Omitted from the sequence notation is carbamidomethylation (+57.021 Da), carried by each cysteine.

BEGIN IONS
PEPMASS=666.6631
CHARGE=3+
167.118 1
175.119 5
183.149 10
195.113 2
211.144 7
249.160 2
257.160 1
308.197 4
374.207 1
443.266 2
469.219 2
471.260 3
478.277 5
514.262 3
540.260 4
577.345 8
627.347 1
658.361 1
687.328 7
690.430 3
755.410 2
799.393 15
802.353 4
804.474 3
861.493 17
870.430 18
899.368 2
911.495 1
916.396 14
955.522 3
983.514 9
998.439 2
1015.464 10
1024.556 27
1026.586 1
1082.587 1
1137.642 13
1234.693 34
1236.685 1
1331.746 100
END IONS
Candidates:
1. RLEDLGDAIVNDFAYMR	very strong, 99%
PTMs: none | Monoisotopic mass: 1996.9677 Da | Precursor error: -0.1 ppm | Matched intensity: 29% | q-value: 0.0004 | Species: Nematostella vectensis | Residues the ladder does not order: R1-D4, G6-D7, Y15-M16
Fragment matches:
* 175.119 = y1
* 469.219 = y3
* 540.260 = y4
* 687.328 = y5
* 802.353 = y6
* 916.396 = y7
* 1015.464 = y8
* 514.262 = b4
* 627.347 = b5
* 799.393 = b7
* 870.430 = b8
* 983.514 = b9
* 1082.587 = b10
* 899.368 = y7-NH3
* 998.439 = y8-NH3
* 955.522 = a9

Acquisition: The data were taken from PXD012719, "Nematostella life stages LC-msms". The sample was prepared from Nematostella vectensis. Enzymatic digestion was performed using trypsin. Measured on Q Exactive. Fragments with a clear isotope pattern were recalculated as singly charged ions.